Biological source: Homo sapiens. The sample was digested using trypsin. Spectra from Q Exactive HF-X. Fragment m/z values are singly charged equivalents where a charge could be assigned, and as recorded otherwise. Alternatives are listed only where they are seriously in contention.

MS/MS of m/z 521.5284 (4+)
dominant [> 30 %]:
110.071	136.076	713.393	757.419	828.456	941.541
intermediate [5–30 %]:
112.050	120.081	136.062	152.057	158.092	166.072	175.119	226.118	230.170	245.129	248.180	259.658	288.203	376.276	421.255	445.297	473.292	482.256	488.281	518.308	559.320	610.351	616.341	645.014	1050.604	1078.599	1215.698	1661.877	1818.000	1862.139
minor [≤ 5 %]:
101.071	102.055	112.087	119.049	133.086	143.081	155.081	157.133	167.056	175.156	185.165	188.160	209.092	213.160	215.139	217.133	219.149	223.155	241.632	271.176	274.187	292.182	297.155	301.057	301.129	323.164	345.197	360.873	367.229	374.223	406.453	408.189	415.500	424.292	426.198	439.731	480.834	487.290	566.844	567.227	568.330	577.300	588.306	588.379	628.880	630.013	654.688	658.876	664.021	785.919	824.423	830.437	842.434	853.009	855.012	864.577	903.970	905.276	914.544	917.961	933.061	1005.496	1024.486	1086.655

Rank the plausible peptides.
[TMT6plex]-GSVHFALHYEPGAAELR [secure, 99%]

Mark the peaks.
imm. E = 102.055, imm. H = 110.071, imm. R-NH3 = 112.087, imm. F = 120.081, imm. Y = 136.076, internal-AA = 143.081, internal-PG = 155.081, y1-NH3 = 158.092, y1 = 175.119, internal-PGA = 226.118, cleaved tag = 230.170, y2-NH3 = 271.176, y2 = 288.203, internal-PGAA = 297.155, internal-HY = 301.129, b2 = 374.223, internal-PGAAE = 426.198, a3 = 445.297, b3 = 473.292, y4 = 488.281, y5 = 559.320, b4 = 610.351, y6 = 616.341, y7 = 713.393, b5 = 757.419, y8-H2O = 824.423, b6 = 828.456, y8 = 842.434, b7 = 941.541, y9 = 1005.496, a8 = 1050.604, b8 = 1078.599

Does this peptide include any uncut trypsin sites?
It has none.

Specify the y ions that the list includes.
y1, y2, y4, y5, y6, y7, y8 and y9.

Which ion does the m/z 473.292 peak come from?
The peak at m/z 473.292 is b3: the first 3 residues (GSV), charge 1+.

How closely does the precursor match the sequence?
Calc. m/z 521.5285, error -0.2 ppm.